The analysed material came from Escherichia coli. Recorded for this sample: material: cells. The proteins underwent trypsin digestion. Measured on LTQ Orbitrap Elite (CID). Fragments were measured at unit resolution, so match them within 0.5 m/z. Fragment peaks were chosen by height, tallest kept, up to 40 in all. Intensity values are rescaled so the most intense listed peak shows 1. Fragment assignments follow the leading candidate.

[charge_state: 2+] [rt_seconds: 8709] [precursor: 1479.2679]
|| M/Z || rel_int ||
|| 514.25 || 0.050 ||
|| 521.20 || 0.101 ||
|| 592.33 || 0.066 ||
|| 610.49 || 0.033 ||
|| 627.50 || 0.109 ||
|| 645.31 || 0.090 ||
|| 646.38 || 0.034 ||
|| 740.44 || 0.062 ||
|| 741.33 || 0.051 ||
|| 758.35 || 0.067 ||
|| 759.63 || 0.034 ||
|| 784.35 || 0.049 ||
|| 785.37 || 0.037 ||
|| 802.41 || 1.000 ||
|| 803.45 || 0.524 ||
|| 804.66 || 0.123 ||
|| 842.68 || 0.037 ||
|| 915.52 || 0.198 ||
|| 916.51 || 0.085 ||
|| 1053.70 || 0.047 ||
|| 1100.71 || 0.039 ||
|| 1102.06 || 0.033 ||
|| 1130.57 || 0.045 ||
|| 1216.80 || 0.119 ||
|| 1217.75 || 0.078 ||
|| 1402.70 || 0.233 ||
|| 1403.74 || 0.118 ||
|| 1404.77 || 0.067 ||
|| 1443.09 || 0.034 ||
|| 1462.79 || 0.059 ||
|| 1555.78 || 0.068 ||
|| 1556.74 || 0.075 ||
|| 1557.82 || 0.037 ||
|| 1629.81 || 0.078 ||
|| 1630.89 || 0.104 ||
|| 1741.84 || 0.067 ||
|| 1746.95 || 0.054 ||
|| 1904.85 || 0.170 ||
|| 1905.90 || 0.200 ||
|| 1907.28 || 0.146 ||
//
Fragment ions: 521.20 -> y4, 592.33 -> y5, 645.31 -> b6, 646.38 -> b6 M+1, 740.44 -> b7-H2O, 758.35 -> b7, 784.35 -> y7-H2O, 802.41 -> y7, 803.45 -> y7 M+1, 915.52 -> y8, 916.51 -> y8 M+1, 1053.70 -> b10, 1100.71 -> y20 2+, 1216.80 -> y11, 1217.75 -> y11 M+1, 1402.70 -> y13, 1403.74 -> y13 M+1, 1555.78 -> b14, 1556.74 -> b14 M+1, 1629.81 -> y15, 1741.84 -> b16, 1904.85 -> y17, 1905.90 -> y17 M+1
Putative IDs:
#1 ISESEVIPVVC(cam)DNIGESTLIPLATWSK (90%)
Molecular formula: C131H213N31O44S
Calculated mass: 2956.5103 Da
Precursor error: +3.7 ppm
Matched intensity: 77%
Bonds covered: 10 of 26
From protein: Uncharacterized protein YrbL (yrbL, P64610)
Position in protein: 141-167
Organism: Escherichia coli
Measured neutral mass: 2956.521 Da